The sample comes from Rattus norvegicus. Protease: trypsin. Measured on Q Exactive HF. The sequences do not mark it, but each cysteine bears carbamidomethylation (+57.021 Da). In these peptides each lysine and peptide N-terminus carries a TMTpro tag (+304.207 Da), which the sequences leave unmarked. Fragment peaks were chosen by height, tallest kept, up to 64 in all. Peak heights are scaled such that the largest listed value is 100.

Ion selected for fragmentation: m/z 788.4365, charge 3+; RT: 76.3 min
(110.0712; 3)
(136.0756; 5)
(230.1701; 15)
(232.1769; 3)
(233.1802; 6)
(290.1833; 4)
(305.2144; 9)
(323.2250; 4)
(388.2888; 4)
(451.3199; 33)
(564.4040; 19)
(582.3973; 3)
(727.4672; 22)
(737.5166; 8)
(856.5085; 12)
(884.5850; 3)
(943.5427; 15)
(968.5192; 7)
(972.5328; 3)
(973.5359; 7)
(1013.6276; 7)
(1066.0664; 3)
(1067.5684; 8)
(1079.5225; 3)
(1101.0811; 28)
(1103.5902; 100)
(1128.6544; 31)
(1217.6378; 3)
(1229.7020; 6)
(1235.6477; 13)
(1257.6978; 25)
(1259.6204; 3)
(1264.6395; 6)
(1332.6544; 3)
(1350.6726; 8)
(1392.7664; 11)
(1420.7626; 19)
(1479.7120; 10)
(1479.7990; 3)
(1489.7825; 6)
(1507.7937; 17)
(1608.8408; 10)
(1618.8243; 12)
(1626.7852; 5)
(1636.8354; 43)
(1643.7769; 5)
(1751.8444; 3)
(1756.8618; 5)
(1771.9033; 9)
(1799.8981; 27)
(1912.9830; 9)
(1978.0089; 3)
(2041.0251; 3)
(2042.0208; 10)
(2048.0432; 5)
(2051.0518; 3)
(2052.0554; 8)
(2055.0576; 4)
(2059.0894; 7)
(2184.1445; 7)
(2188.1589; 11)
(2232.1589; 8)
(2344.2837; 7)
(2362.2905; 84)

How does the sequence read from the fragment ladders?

Given a precursor m/z of 788.4365 and a charge of 3+, the neutral mass equals 2362.288 Da.

Series: y; read from: C-terminus; start: water plus a proton (19.018):
y1 451.3199: +432.3021 = K(+304.21)
y2 564.4040: +113.0841 = L/I
y3 727.4672: +163.0632 = Y
y4 856.5085: +129.0413 = E
y5 943.5427: +87.0342 = S
y7 1235.6477: +292.1050 = possibly E + Y (order not shown)
y8 1350.6726: +115.0249 = D
y9 1479.7120: +129.0394 = E
y10 1626.7852: +147.0732 = F
From the end of the y ladder to the whole peptide (MH+): 736.51 = K(+304.21) with the terminal +304.21

b ladder from the N-terminus, baseline proton = 1.007:
b1 737.5166: +736.5093 = K(+304.21) with the terminal +304.21
b2 884.5850: +147.0684 = F
b3 1013.6276: +129.0426 = E
b4 1128.6544: +115.0268 = D
b5 1257.6978: +129.0434 = E
b6 1420.7626: +163.0648 = Y
b7 1507.7937: +87.0311 = S
b8 1636.8354: +129.0417 = E
b9 1799.8981: +163.0627 = Y
b10 1912.9830: +113.0849 = L/I
From the last b ion up to MH+ less water: 432.30 = K(+304.21)

The matched sequence, KFEDEYSEYLK, has a theoretical mass of 2362.288 Da. The steps do not tell L from I, so the letters chosen there are not shown by the ladders.

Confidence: high, 99%
Ions assigned:
b_8 1636.8354
y_1 451.3199
b_4 1128.6544
b_9 1799.8981
b_5 1257.6978
y_3 727.4672
b_6 1420.7626
y_2 564.4040
b_7 1507.7937
y_5 943.5427
y_7 1235.6477
y_4 856.5085
b_8-H2O 1618.8243
a_6 1392.7664
a_8 1608.8408
y_9 1479.7120
b_10 1912.9830
a_9 1771.9033
whole tag 305.2144
y_8 1350.6726
b_1 737.5166
b_3 1013.6276
b_7-H2O 1489.7825
a_5 1229.7020
y_10 1626.7852
imm Y 136.0756
a_7 1479.7990
b_2 884.5850
y_8-H2O 1332.6544
y_7-H2O 1217.6378